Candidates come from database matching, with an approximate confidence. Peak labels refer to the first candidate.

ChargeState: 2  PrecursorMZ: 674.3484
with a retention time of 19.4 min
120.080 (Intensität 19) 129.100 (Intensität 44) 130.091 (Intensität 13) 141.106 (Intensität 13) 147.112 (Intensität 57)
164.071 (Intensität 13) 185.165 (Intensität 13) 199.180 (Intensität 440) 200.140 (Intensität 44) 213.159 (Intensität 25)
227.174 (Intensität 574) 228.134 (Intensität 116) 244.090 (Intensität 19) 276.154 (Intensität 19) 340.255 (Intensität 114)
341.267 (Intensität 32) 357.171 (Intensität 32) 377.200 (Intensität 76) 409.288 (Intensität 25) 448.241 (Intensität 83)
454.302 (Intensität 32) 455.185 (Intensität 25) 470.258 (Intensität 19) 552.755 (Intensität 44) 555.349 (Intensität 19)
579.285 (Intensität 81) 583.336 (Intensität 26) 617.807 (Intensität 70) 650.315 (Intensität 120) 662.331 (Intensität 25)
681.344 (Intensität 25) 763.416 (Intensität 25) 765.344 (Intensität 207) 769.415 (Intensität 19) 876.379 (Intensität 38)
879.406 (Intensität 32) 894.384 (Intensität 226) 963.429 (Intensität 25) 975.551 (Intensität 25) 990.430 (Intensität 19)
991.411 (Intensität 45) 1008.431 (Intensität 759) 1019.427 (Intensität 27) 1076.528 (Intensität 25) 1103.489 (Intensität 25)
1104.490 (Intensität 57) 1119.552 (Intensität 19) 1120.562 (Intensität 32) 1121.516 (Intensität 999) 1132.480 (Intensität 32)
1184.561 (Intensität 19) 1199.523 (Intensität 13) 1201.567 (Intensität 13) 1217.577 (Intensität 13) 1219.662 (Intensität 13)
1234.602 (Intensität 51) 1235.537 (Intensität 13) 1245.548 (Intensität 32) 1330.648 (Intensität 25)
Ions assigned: 147.112 is y1 | 199.180 is a2 | 200.140 is internal LN-CO | 227.174 is b2 | 228.134 is internal LN | 244.090 is internal NE | 276.154 is y2 | 340.255 is b3 | 377.200 is y3 | 448.241 is y4 | 454.302 is b4 | 470.258 is internal LLNE | 552.755 is y10-NH3 2+ | 555.349 is a5 | 579.285 is y5 | 583.336 is b5 | 617.807 is y11 2+ | 650.315 is y6 | 681.344 is b6-NH3 | 765.344 is y7 | 769.415 is b7 | 876.379 is y8-H2O | 894.384 is y8 | 990.430 is y9-H2O | 991.411 is y9-NH3 | 1008.431 is y9 | 1103.489 is y10-H2O | 1104.490 is y10-NH3 | 1121.516 is y10 | 1184.561 is b11-NH3 | 1201.567 is b11 | 1217.577 is y11-NH3 | 1234.602 is y11
Match: LLLNEDAMATEK
Reliability: fairly high
Chemical formula: C57H98N14O21S
Matched intensity: 88%
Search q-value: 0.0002

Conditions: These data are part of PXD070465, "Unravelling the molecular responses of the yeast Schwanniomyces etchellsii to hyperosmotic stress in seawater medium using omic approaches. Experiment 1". Recorded for this sample: organism: Schwanniomyces etchellsii; strain: CECT 11406; material: yeast cells. Enzyme used for proteolysis: trypsin. The measurements were made on TripleTOF 6600+.